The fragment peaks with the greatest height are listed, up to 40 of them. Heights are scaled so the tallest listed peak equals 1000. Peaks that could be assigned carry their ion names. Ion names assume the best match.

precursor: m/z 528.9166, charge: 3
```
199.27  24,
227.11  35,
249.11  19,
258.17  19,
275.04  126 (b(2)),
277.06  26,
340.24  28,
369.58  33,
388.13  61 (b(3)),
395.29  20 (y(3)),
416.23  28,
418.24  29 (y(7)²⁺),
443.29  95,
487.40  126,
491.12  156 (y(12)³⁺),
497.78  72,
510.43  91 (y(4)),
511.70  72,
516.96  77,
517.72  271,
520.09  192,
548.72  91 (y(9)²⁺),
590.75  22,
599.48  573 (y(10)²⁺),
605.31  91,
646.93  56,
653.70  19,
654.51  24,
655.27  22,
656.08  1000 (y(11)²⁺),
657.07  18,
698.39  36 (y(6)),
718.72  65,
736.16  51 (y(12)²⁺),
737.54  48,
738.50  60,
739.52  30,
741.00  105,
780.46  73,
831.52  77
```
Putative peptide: NC[+57.0215]LTNFHGMDLTR[+6.0201] (99%)
Modified residues: carbamidomethylation on C2 and a heavy SILAC label on R13 | Elemental formula: C59[13C]6H103N21O21S2 | Calculated mass: 1583.7280 Da | Cleavages seen: 8 of 12 | Protein: Small ribosomal subunit protein eS1 (RPS3A, P61247) | Position in protein: 95-107 | Protein's organism: Homo sapiens | Residues the ladder does not order: N5-F6, G8-M9, L11-R13

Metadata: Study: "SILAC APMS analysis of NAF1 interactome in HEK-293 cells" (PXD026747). Taxon: Homo sapiens. Recorded for this sample: strain: Flp-In T-REx 293; material: cells; time: 3 h induction. The protease here was trypsin. Measured on LTQ Orbitrap Elite. Fragment m/z values are accurate only to about 0.5.